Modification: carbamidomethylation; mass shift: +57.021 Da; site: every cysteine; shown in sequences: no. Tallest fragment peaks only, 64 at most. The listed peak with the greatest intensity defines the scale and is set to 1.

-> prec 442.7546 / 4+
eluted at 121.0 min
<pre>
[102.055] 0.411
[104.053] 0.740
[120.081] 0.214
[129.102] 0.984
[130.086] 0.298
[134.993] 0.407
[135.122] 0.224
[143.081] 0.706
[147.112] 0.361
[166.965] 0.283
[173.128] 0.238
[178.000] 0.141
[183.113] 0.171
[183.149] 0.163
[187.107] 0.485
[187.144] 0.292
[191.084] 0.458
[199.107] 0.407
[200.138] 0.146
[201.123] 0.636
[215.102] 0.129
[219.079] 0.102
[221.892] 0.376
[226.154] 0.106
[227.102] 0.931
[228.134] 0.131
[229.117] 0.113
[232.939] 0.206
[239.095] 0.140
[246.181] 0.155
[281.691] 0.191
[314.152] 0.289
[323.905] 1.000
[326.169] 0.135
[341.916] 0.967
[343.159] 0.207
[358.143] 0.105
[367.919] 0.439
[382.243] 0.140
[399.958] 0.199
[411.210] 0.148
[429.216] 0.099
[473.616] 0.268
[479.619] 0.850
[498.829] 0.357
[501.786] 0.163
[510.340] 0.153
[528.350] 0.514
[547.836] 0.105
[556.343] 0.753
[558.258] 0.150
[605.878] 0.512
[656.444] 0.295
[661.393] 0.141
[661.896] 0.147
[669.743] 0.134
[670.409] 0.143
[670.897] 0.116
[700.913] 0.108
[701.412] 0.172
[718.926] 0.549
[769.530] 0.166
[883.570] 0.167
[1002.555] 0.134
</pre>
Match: ISMPEVDLNLKGPKVK (fairly confident)
Chemical formula: C79H138N20O23S; Monoisotopic mass: 1766.9964 Da; Explained intensity: 49%; Protein: Neuroblast differentiation-associated protein AHNAK (AHNAK, Q09666); Taxon: Homo sapiens; Neutral mass: 1766.989 Da; Order taken from the database: I1-S2, G12-K14
Fragment matches: 102.055 (immonium E), 104.053 (immonium M), 129.102 (y1-H2O), 130.086 (y1-NH3), 147.112 (y1), 173.128 (a2), 183.113 (b2-H2O), 201.123 (b2), 246.181 (y2), 314.152 (b3-H2O), 326.169 (int PEV), 343.159 (int DLN), 358.143 (int MPE), 382.243 (int GPKV), 411.210 (b4-H2O), 429.216 (b4), 479.619 (y13^3+), 498.829 (y9^2+), 528.350 (y5), 547.836 (y10-NH3^2+), 556.343 (y10^2+), 558.258 (b5), 605.878 (y11^2+), 656.444 (y6), 661.393 (y12-H2O^2+), 661.896 (y12-H2O^2+ M+1), 718.926 (y13^2+), 769.530 (y7), 883.570 (y8)

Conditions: Source species: Homo sapiens. The digestion used trypsin. For these spectra the fragmentation method was HCD.